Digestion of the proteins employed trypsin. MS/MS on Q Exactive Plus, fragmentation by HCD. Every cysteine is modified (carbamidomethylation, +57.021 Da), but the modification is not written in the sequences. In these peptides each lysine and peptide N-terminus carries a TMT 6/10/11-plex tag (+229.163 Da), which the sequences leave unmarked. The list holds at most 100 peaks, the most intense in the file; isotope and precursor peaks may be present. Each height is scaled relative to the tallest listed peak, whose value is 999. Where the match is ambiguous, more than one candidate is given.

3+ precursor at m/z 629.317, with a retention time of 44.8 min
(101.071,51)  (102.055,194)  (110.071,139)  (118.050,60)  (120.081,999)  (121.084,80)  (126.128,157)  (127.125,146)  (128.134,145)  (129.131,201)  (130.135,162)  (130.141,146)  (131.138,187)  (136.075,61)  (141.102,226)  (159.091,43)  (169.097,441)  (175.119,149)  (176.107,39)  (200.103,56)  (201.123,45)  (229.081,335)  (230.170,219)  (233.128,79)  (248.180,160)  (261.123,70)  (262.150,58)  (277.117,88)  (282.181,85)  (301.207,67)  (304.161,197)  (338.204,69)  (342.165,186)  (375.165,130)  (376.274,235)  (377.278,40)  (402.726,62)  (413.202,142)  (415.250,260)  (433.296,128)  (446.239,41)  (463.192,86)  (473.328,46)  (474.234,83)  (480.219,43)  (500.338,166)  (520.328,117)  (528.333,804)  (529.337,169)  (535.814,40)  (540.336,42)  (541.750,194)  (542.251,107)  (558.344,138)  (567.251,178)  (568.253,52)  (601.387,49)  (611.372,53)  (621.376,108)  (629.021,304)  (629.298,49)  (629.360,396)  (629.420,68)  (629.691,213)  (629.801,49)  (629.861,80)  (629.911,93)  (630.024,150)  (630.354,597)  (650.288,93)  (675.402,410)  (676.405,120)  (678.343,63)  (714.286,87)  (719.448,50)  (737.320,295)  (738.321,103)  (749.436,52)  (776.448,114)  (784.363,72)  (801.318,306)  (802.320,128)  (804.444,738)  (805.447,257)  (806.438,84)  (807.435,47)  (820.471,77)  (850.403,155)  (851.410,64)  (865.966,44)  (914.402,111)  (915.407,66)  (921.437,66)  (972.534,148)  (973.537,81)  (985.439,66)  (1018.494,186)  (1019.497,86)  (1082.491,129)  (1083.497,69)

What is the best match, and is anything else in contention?
ANIFEPALSM[+15.9949]SW[+31.9898]SR, high

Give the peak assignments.
102.055 is imm. E; 120.081 is imm. F; 121.084 is imm. F 13C; 126.128 is tag reporter; 127.125 is tag reporter; 128.134 is tag reporter; 129.131 is tag reporter; 130.135 is tag reporter; 130.141 is tag reporter; 131.138 is tag reporter; 141.102 is internal PA-CO; 159.091 is imm. W; 169.097 is internal PA; 175.119 is y1; 201.123 is internal LS; 230.170 is cleaved tag; 262.150 is y2; 277.117 is internal FE; 282.181 is internal PAL; 301.207 is b1; 415.250 is b2; 463.192 is y3-NH3; 480.219 is y3; 500.338 is a3; 528.333 is b3; 529.337 is b3 13C; 541.750 is y9++; 542.251 is y9++ 13C; 567.251 is y4; 568.253 is y4 13C; 650.288 is y5-CH4SO; 675.402 is b4; 676.405 is b4 13C; 714.286 is y5; 737.320 is y6-CH4SO; 738.321 is y6-CH4SO 13C; 776.448 is a5; 784.363 is y13-H2O++; 801.318 is y6; 802.320 is y6 13C; 804.444 is b5; 805.447 is b5 13C; 850.403 is y7-CH4SO; 851.410 is y7-CH4SO 13C; 914.402 is y7; 915.407 is y7 13C; 921.437 is y8-CH4SO; 972.534 is b7; 973.537 is b7 13C; 985.439 is y8; 1018.494 is y9-CH4SO; 1019.497 is y9-CH4SO 13C; 1082.491 is y9; 1083.497 is y9 13C

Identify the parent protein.
pyruvate carboxylase (E8L03_04525, A0ABX6NCB6), residues 671 to 684 (not unique: other genes encoding it, 1).